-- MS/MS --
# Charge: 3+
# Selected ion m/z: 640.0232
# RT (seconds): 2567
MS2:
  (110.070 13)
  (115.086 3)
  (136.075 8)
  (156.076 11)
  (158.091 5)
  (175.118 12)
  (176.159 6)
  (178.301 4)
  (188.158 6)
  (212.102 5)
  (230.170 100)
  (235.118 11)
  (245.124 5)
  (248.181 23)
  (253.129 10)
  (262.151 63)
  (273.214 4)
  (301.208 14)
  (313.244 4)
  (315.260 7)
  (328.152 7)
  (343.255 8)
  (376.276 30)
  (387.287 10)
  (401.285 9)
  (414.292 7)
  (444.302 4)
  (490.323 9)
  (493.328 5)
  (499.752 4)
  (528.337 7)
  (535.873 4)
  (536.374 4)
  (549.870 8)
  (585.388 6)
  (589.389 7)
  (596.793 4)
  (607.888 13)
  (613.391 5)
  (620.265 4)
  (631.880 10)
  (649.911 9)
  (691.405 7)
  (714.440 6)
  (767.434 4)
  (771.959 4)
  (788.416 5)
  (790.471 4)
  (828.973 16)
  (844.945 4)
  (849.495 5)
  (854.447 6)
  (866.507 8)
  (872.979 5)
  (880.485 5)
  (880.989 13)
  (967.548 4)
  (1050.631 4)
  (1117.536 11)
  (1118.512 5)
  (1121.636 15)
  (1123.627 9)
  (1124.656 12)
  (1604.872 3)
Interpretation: (tmt)-LTK(tmt)PSLAEENDSR
Chance of being right: 90%
Could also be: none
PTMs: a TMT 6/10/11-plex tag on the N-terminus and a TMT 6/10/11-plex tag on K3
Elemental formula: C76[13C]8H142N20[15N]2O28
Calculated mass: 1917.0573 Da
Cleavages seen: 10 of 12
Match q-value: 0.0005
Protein's organism: Mus musculus
Precursor neutral mass: 1917.048 Da
Ion assignments: y(1) 175.118; y(2) 262.151; y(5) 620.265; y(12)++ 788.416; b(1) 343.255; b(2) 444.302; b(3)++ 401.285; b(5)++ 493.328; b(6)++ 549.870; b(7)++ 585.388; b(8)++ 649.911; b(9)++ 714.440; b(11)++ 828.973; y(1)-NH3 158.091; y(2)-NH3 245.124; a(1) 315.260; whole tag 230.170

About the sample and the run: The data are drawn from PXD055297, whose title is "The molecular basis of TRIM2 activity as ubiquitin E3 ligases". Organisms in this study: Homo sapiens and Mus musculus. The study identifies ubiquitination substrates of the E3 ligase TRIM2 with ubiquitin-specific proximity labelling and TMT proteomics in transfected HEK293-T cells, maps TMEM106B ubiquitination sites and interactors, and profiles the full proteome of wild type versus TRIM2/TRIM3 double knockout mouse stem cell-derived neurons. Sample conditions: method: TMT isobaric labelling, high pH reversed-phase fractionation, nanoLC-MS/MS DDA; fraction: fraction 3. Proteolytic enzyme: trypsin. Fragmentation type: HCD.